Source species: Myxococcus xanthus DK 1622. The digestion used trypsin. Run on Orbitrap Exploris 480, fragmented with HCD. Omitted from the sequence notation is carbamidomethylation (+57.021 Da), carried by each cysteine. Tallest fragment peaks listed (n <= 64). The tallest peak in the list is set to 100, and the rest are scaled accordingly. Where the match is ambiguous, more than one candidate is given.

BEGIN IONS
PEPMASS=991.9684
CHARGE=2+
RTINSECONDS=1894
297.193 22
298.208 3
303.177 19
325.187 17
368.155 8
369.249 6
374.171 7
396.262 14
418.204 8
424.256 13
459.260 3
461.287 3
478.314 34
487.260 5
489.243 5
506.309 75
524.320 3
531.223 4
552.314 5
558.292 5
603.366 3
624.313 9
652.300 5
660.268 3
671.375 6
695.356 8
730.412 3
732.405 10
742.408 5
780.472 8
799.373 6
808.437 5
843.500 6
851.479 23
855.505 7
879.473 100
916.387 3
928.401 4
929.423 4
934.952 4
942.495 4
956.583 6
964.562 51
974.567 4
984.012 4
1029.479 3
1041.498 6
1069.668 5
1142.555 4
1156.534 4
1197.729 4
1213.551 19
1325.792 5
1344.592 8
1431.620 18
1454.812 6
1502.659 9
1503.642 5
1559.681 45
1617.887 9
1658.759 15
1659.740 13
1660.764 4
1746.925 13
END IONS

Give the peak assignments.
a4 297.193, y3 303.177, b4 325.187, a5 396.262, y4 418.204, b5 424.256, y5 489.243, a7 524.320, b7 552.314, y6 652.300, y7 799.373, y18++ 934.952, y9 1041.498, y10 1156.534, y11 1213.551, y12 1344.592, y13 1431.620, y14 1502.659, y15 1559.681, y16 1658.759

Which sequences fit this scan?
GGPIVGASMGDLEFYAN(deam)GAR (prob. 0.99)

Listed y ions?
y3, y4, y5, y6, y7, y9, y10, y11, y12, y13, y14, y15, y16 and y18.